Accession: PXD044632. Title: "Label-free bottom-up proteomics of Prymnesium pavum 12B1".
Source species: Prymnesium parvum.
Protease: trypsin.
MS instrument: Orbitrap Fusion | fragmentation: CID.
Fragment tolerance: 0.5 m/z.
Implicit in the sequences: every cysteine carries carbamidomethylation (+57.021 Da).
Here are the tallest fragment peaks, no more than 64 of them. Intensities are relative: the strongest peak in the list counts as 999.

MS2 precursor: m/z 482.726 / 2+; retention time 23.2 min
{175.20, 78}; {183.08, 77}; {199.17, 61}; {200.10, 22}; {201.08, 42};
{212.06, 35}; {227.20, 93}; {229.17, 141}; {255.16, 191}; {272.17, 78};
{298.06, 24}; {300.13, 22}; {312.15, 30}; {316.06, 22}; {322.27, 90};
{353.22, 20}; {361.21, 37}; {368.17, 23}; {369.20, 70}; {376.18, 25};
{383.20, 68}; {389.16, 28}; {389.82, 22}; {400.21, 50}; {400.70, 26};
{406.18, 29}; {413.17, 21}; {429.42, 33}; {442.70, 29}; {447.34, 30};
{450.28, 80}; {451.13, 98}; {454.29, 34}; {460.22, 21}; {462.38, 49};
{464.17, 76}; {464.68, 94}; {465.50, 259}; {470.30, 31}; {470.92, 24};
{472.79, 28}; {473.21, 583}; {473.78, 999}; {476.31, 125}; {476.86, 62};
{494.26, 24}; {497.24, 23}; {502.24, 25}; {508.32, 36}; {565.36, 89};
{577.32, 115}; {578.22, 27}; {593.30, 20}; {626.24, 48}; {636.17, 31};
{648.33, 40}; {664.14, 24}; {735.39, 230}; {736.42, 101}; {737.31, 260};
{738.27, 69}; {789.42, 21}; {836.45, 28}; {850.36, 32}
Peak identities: 175.20 = y1; 183.08 = b2-17; 312.15 = b3-17; 322.27 = y2; 400.21 = b4; 451.13 = y3; 473.78 = p-18^2+; 497.24 = b5-17; 565.36 = y4; 626.24 = b6-17; 836.45 = y7
Likeliest peptide: QAEANEFR [near certain, 99%]
Mods: none | Molecular formula: C40H61N13O15 | Protein: Uncharacterized protein (AB1Y20_020393, A0AB34JX01) | Location: 34-41 | Taxon: Prymnesium parvum | Precursor neutral mass: 963.437 Da